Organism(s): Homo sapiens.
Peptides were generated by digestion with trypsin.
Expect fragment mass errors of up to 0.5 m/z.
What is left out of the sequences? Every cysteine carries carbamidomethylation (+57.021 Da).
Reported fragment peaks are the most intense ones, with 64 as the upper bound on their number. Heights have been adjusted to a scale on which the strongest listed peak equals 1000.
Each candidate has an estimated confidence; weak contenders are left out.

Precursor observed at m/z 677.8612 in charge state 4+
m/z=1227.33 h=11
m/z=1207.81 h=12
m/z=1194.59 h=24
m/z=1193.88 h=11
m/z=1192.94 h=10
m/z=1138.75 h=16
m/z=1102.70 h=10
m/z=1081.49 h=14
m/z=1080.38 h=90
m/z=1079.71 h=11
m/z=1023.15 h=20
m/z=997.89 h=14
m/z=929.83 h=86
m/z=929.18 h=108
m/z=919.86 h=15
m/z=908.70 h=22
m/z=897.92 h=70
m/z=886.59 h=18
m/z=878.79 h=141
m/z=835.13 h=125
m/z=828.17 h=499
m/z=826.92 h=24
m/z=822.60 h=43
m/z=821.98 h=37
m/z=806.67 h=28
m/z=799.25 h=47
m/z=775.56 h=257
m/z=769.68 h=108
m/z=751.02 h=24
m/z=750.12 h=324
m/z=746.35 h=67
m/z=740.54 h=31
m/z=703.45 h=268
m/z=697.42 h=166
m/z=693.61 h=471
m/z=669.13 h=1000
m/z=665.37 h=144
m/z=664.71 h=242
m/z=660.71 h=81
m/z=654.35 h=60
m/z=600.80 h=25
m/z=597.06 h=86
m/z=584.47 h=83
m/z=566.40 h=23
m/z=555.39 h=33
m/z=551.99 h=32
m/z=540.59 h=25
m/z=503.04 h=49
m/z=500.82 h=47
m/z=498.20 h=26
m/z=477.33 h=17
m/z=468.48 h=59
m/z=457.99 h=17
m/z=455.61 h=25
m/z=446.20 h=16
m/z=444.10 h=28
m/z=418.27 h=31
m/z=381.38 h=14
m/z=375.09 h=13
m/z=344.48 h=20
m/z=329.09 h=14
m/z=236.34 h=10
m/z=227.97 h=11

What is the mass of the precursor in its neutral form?
2707.416 Da; that is (m/z − 1.00728) times 4.

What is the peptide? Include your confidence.
QVSASELHTSGILGPETLRDLAQGTK - 0.99

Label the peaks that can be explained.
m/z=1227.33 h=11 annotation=n/a
m/z=1207.81 h=12 annotation=n/a
m/z=1194.59 h=24 annotation=n/a
m/z=1193.88 h=11 annotation=n/a
m/z=1192.94 h=10 annotation=n/a
m/z=1138.75 h=16 annotation=n/a
m/z=1102.70 h=10 annotation=n/a
m/z=1081.49 h=14 annotation=b11-NH3 isotope
m/z=1080.38 h=90 annotation=b11-NH3
m/z=1079.71 h=11 annotation=n/a
m/z=1023.15 h=20 annotation=n/a
m/z=997.89 h=14 annotation=n/a
m/z=929.83 h=86 annotation=n/a
m/z=929.18 h=108 annotation=y18 2+
m/z=919.86 h=15 annotation=n/a
m/z=908.70 h=22 annotation=n/a
m/z=897.92 h=70 annotation=n/a
m/z=886.59 h=18 annotation=n/a
m/z=878.79 h=141 annotation=y17 2+
m/z=835.13 h=125 annotation=y16 2+
m/z=828.17 h=499 annotation=y24 3+
m/z=826.92 h=24 annotation=n/a
m/z=822.60 h=43 annotation=n/a
m/z=821.98 h=37 annotation=n/a
m/z=806.67 h=28 annotation=y15 2+
m/z=799.25 h=47 annotation=n/a
m/z=775.56 h=257 annotation=y22 3+
m/z=769.68 h=108 annotation=n/a
m/z=751.02 h=24 annotation=n/a
m/z=750.12 h=324 annotation=y14 2+
m/z=746.35 h=67 annotation=y21 3+
m/z=740.54 h=31 annotation=n/a
m/z=703.45 h=268 annotation=y20 3+
m/z=697.42 h=166 annotation=b7-H2O or y20-H2O 3+
m/z=693.61 h=471 annotation=y13 2+
m/z=669.13 h=1000 annotation=n/a
m/z=665.37 h=144 annotation=n/a
m/z=664.71 h=242 annotation=n/a
m/z=660.71 h=81 annotation=n/a
m/z=654.35 h=60 annotation=n/a
m/z=600.80 h=25 annotation=n/a
m/z=597.06 h=86 annotation=b12-H2O 2+
m/z=584.47 h=83 annotation=n/a
m/z=566.40 h=23 annotation=n/a
m/z=555.39 h=33 annotation=n/a
m/z=551.99 h=32 annotation=y10 2+
m/z=540.59 h=25 annotation=n/a
m/z=503.04 h=49 annotation=n/a
m/z=500.82 h=47 annotation=n/a
m/z=498.20 h=26 annotation=n/a
m/z=477.33 h=17 annotation=n/a
m/z=468.48 h=59 annotation=n/a
m/z=457.99 h=17 annotation=n/a
m/z=455.61 h=25 annotation=n/a
m/z=446.20 h=16 annotation=n/a
m/z=444.10 h=28 annotation=n/a
m/z=418.27 h=31 annotation=n/a
m/z=381.38 h=14 annotation=n/a
m/z=375.09 h=13 annotation=n/a
m/z=344.48 h=20 annotation=n/a
m/z=329.09 h=14 annotation=n/a
m/z=236.34 h=10 annotation=n/a
m/z=227.97 h=11 annotation=n/a

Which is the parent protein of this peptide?
Epiplakin (EPPK1, P58107), residues 2716 to 2741.

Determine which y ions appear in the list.
y10, y13, y14, y15, y16, y17, y18, y20, y21, y22 and y24.